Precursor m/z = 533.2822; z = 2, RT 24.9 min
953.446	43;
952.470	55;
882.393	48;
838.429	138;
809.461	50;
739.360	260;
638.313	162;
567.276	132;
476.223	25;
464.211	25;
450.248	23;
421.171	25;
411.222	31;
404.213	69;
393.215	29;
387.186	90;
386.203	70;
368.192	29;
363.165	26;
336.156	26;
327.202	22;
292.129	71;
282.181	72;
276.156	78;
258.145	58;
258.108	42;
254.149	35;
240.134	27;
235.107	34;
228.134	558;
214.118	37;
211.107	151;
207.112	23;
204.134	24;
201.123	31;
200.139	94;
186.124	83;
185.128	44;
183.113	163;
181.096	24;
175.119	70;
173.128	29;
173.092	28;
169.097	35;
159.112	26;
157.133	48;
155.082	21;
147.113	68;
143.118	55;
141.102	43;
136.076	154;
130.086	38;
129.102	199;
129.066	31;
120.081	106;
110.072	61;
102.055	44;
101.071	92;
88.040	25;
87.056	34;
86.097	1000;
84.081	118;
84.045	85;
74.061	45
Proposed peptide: LNVTAYQEK
Estimated confidence: 0.99
Other candidates: none
Share of listed intensity explained: 82% | Source protein: E1 ubiquitin-activating enzyme (hUba1, B7G3Z1) | Position in protein: 525-533
Ion assignments: T immonium = 74.061, E-18 immonium = 84.045, K-17 immonium = 84.081, L/I immonium = 86.097, N immonium = 87.056, Q immonium = 101.071, E immonium = 102.055, y1-18 = 129.102, y1-17 = 130.086, Y immonium = 136.076, y1 = 147.113, internal TA-18 = 155.082, internal TA = 173.092, internal VT-28 = 173.128, internal VT-18 = 183.113, internal NV-28 = 186.124, a2 = 200.139, internal VT = 201.123, internal AY-28 = 207.112, b2-17 = 211.107, internal NV = 214.118, b2 = 228.134, internal AY = 235.107, internal QE = 258.108, y2-18 = 258.145, y2 = 276.156, internal YQ = 292.129, b3 = 327.202, internal TAY = 336.156, internal AYQ = 363.165, y3-18 = 386.203, y3-17 = 387.186, y3 = 404.213, b4-17 = 411.222, internal YQE = 421.171, internal TAYQ = 464.211, y4 = 567.276, y5 = 638.313, y6 = 739.360, y7 = 838.429, y8 = 952.470

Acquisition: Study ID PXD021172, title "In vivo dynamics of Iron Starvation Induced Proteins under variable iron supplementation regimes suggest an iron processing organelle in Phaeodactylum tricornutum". Sample species: Phaeodactylum tricornutum. Sample details: material: cells. Digestion: trypsin. These spectra were measured on Q Exactive Plus.